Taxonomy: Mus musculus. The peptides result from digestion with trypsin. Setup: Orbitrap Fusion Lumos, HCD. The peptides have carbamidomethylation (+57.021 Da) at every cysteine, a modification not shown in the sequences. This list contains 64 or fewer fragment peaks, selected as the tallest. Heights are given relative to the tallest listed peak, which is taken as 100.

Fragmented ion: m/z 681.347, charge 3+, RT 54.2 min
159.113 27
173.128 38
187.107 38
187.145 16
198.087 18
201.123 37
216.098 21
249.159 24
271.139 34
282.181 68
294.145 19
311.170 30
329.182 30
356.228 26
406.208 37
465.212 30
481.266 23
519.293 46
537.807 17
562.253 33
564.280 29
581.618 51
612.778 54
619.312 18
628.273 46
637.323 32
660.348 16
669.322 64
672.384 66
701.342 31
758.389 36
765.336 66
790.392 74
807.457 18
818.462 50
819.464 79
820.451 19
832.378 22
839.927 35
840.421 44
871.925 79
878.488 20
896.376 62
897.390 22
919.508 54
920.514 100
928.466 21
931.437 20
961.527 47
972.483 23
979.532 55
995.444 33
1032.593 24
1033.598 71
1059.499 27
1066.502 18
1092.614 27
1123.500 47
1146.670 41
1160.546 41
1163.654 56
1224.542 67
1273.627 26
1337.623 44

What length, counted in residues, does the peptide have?
17 amino acid residues.

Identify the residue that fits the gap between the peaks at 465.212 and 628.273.
Gap 163.061: tyrosine (Y), residue mass 163.063.

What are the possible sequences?
VSIYK[GG]LTGAVMHYGNM[Oxidation]K (high)

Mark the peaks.
y2 294.15 | y4 465.21 | y5 628.27 | y6 765.34 | y7 896.38 | y8 995.44 | y10 1123.50 | y10^2 562.25 | y11 1224.54 | y11^2 612.78 | y12 1337.62 | y12^2 669.32 | y13^2 790.39 | y14^2 871.93 | y14^3 581.62 | y15^2 928.47 | y15^3 619.31 | b2 187.11 | b6 818.46 | b7 919.51 | b10 1146.67 | y5-64 564.28 | y7-64 832.38 | y10-64 1059.50 | y11-64 1160.55 | y12-64 1273.63 | y12-64^2 637.32 | y13-64^2 758.39 | b3-18 282.18 | a2 159.11 | internal-SI-28 173.13 | internal-SI 201.12 | internal-TGAV 329.18 | internal-K[GG]L 356.23 | internal-YK[GG] 406.21 | internal-IYK[GG] 519.29